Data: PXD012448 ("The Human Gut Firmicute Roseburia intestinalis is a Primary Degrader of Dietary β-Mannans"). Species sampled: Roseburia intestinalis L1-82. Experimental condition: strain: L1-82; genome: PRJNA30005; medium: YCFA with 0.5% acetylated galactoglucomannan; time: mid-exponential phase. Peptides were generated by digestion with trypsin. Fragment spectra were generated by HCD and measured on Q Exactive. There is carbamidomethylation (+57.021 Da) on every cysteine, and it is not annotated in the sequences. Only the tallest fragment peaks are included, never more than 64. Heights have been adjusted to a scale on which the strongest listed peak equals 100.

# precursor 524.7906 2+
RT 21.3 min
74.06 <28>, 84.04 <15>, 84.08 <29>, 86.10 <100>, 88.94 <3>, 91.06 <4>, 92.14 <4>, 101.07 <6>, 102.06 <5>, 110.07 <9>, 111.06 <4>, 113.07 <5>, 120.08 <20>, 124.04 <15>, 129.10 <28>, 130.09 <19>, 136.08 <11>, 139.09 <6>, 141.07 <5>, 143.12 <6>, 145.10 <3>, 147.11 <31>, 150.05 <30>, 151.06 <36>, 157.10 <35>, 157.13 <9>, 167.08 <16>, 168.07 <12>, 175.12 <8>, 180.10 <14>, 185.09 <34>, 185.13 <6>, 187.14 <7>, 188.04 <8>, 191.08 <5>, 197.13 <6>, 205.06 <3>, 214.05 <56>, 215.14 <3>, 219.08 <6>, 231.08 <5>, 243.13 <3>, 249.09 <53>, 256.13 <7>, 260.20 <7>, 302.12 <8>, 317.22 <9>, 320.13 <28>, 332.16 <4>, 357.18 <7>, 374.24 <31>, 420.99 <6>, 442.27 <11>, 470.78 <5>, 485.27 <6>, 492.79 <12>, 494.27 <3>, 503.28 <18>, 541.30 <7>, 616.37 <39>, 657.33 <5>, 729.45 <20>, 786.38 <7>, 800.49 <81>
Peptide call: TM[Oxidation]AILEGGIK
Est. probability: 0.99
PTMs: oxidation on M2
Elemental formula: C45H81N11O15S
Share of listed intensity explained: 64%
Backbone bonds with an ion: 8 of 9
From protein: Cys/Met metabolism PLP-dependent enzyme (mccB, C7GD73)
Position in protein: 73-82
Species: Roseburia intestinalis
Stretches of unproven order: T1-M2
Interpreted peaks: a1 74.06, imm. E-H2O 84.04, imm. K-NH3 84.08, imm. L/I 86.10, imm. E 102.06, y1-H2O 129.10, y1-NH3 130.09, y1 147.11, int(AI-CO) 157.13, b2-CH4SO 185.09, int(AI) 185.13, int(M[Oxidation]A-CO) 191.08, int(LE-CO) 215.14, int(M[Oxidation]A) 219.08, b2-H2O 231.08, int(LE) 243.13, b2 249.09, b3-CH4SO 256.13, y2 260.20, b3-H2O 302.12, y3 317.22, b3 320.13, int(M[Oxidation]AI) 332.16, int(LEGG) 357.18, y4 374.24, y5-H2O 485.27, parent-CH4SO^2 492.79, y5 503.28, y6 616.37, y7 729.45, y8 800.49